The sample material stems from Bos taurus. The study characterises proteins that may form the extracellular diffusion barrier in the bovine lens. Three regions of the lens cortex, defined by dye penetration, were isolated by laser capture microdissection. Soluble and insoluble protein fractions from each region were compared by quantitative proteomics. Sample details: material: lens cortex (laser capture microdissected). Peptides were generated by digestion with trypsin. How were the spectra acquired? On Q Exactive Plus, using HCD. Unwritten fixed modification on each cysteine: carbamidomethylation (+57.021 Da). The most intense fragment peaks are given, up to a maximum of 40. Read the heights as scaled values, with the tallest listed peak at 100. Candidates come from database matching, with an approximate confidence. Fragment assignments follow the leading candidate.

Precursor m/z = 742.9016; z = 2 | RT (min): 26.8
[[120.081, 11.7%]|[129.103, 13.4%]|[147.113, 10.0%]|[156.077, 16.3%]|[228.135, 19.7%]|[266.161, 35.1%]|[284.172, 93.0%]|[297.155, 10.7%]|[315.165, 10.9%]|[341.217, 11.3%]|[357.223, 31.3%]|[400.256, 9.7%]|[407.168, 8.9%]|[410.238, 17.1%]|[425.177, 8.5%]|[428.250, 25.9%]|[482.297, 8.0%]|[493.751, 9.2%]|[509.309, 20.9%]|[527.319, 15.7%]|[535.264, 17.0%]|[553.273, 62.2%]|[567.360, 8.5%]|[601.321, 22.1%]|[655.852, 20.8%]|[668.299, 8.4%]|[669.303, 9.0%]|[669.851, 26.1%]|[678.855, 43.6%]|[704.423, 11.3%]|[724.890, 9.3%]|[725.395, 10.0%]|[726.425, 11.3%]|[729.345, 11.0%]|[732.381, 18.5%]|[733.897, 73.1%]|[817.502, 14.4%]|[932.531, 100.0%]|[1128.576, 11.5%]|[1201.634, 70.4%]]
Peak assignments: 147.113 y1 | 284.172 y2 | 553.273 y5 | 668.299 y6 | 1128.576 y10 | 357.223 b3 | 567.360 b5 | 704.423 b6 | 817.502 b7 | 932.531 b8 | 1201.634 b11 | 601.321 b11^2 | 669.851 b12^2 | 129.103 y1-H2O | 266.161 y2-H2O | 535.264 y5-H2O | 400.256 b7-H2O^2 | 733.897 precursor-H2O^2 | 407.168 GPDH internal
Call: SLRPLHIDGPDHK
Confidence: very high
Calculated monoisotopic mass: 1483.7896 Da | Source protein: Beta-crystallin B3 (CRYBB3, P19141) | Location: 103-115 | Order not shown by the fragments: S1-R3, P4-L5, G9-D11